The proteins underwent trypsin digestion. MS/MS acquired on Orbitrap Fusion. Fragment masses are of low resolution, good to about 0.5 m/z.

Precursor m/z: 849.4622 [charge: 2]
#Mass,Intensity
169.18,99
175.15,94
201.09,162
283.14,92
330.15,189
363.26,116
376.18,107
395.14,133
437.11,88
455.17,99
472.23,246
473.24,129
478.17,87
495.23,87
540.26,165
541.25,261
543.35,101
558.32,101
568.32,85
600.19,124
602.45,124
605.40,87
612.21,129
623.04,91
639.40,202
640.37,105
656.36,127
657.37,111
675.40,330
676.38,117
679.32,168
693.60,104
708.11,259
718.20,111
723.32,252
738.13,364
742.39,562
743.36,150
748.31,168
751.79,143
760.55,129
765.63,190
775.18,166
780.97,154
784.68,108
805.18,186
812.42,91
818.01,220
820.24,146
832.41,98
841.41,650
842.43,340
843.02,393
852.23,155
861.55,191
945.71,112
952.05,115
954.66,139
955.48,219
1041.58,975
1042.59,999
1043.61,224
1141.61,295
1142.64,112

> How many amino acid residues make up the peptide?
Peptide length = 16 residues.

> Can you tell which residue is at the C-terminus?
R, that is, arginine.

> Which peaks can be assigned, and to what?
m/z 175.15: y1
m/z 472.23: y4
m/z 600.19: y5
m/z 742.39: y7
m/z 841.41: y8
m/z 954.66: y9
m/z 1041.58: y10
m/z 330.15: b3
m/z 558.32: b5
m/z 540.26: b5-H2O
m/z 541.25: b5-NH3
m/z 201.09: a2
m/z 743.36: y7 isotope
m/z 842.43: y8 isotope

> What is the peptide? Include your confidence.
1. EVTNNVSIVAAQPTVR (prob. 0.99)

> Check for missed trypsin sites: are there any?
The peptide contains none.

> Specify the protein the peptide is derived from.
Bifunctional pantoate ligase/cytidylate kinase (panC/cmk, Q110U9), residues 388 to 403.

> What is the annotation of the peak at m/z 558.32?
The peak at m/z 558.32 is assigned to b5, which represents the first 5 residues (EVTNN), charge 1+.